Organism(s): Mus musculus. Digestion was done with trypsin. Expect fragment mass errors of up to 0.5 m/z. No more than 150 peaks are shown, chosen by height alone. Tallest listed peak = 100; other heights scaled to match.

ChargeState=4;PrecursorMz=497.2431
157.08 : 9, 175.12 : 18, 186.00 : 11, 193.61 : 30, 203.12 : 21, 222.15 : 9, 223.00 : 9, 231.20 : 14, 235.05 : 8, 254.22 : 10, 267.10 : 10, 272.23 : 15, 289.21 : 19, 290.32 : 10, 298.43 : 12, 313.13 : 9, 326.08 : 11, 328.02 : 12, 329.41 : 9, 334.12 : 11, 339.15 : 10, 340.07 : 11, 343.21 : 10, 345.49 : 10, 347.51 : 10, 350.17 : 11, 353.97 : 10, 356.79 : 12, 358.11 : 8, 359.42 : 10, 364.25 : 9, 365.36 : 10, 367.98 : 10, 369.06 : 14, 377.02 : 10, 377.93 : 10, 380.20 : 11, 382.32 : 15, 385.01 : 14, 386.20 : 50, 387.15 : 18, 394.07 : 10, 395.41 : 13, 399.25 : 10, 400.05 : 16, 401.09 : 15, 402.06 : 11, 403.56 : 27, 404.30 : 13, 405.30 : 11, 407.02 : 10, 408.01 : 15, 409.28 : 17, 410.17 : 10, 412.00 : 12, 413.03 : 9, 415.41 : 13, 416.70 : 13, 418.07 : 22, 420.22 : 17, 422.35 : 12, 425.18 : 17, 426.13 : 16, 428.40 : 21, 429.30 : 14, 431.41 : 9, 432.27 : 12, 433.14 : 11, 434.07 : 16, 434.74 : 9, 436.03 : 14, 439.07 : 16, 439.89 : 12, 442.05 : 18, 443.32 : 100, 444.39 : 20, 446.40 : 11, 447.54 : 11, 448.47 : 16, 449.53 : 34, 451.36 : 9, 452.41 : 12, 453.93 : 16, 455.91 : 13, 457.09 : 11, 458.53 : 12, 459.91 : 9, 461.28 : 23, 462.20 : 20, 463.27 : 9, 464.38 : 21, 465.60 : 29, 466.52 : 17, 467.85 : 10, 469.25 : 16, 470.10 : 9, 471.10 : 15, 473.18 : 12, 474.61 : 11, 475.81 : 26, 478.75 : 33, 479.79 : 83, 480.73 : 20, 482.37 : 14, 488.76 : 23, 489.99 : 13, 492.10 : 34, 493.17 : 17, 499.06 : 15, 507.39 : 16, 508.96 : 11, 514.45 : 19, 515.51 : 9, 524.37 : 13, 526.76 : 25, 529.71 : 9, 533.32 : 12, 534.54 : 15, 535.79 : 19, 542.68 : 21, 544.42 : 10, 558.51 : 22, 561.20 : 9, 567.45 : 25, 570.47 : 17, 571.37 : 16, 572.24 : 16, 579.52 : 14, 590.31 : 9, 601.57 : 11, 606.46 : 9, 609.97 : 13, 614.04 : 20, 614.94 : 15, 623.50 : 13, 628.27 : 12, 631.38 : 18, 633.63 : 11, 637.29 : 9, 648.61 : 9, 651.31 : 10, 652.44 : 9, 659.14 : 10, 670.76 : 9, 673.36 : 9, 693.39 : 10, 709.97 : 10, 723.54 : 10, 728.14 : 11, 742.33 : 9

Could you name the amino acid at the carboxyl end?
Arginine, written R.

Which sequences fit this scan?
RPGTGGKTGSGGGSSGGGGAGPGGR
Estimated confidence: 99%

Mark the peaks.
175.12: y1+, 193.61: y4++, 254.22: b2+, 289.21: y3+, 386.20: y4+, 387.15: y4+ isotope, 443.32: y5+, 444.39: y5+ isotope, 469.25: b5+, 514.45: y6+, 515.51: y6+ isotope, 742.33: y10+

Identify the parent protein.
Protein PRRC2A (Prrc2a, Q7TSC1), residues 1394 to 1418.

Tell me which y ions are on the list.
y1, y3, y4, y5, y6 and y10.